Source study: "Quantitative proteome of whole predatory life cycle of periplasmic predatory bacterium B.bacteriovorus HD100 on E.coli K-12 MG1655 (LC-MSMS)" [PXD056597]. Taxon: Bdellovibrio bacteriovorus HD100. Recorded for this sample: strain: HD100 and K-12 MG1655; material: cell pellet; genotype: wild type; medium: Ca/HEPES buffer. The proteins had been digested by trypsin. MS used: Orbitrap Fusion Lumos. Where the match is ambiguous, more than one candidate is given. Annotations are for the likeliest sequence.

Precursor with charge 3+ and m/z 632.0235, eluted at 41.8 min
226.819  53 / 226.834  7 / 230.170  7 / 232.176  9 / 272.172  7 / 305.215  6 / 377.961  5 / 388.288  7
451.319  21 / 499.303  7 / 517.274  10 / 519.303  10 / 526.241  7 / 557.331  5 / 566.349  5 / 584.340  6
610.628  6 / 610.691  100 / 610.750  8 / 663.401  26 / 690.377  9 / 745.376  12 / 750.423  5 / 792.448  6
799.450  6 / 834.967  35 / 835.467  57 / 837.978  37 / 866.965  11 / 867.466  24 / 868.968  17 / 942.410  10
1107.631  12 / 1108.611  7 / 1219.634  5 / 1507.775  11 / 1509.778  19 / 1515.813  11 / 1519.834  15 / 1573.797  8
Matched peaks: 451.319 y1; 566.349 y2; 663.401 y3; 750.423 y4; 499.303 b3²⁺; 610.691 parent-CH4SO³⁺; 305.215 whole tag
Rank 1: [+304.2071]-MK[+304.2071]EM[+15.9949]SPDK[+304.2071]
P(correct): 0.85
Mods: a TMTpro tag on the N-terminus, a TMTpro tag on K2, oxidation on M4 and a TMTpro tag on K8 | Formula: C63[13C]21H143N13[15N]6O24S2 | Mass error: -1.8 ppm | Backbone bonds with an ion: 5 of 7 | Protein: RNA signal recognition particle (ybaA, Q6MH99) | Position in protein: 93-100 | Precursor neutral mass: 1893.049 Da | Order not fixed by the main ion series: M1-E3